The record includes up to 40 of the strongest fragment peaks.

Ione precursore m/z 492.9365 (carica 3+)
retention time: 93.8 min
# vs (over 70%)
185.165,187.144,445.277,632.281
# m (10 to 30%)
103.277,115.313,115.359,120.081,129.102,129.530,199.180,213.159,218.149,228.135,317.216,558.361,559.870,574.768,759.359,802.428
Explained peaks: 218.149 y2 +AK | 317.216 y3 +V | 445.277 y5 +GA | 558.361 y6 +I | 802.428 y8 +DE | 213.159 b2 +VI | 129.102 y1-H2O | 574.768 y11-NH3²⁺ | 185.165 a2 | 228.135 GAV internal | 120.081 imm. F
Top candidate: VIVDFTDEIGAVAK
Chance of being right: 0.90
Modifications: none
Chemical formula: C67H109N15O22
Precursor error: +0.3 ppm
Share of listed intensity explained: 55%
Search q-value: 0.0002
Observed mass: 1475.788 Da

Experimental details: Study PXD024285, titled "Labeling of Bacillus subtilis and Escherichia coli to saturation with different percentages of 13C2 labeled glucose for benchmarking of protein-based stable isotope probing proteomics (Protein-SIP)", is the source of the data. The study covers Escherichia coli and Bacillus subtilis subsp. subtilis 6051-HGW. Conditions of this sample: strain: ATCC 6051; material: cells; medium: Bacillus minimal medium with glucose; treatment: glucose-2-13C labeling; dose: 0% 13C2 glucose (natural abundance). Proteins were subjected to digestion with trypsin. These are HCD spectra acquired on Q Exactive Plus.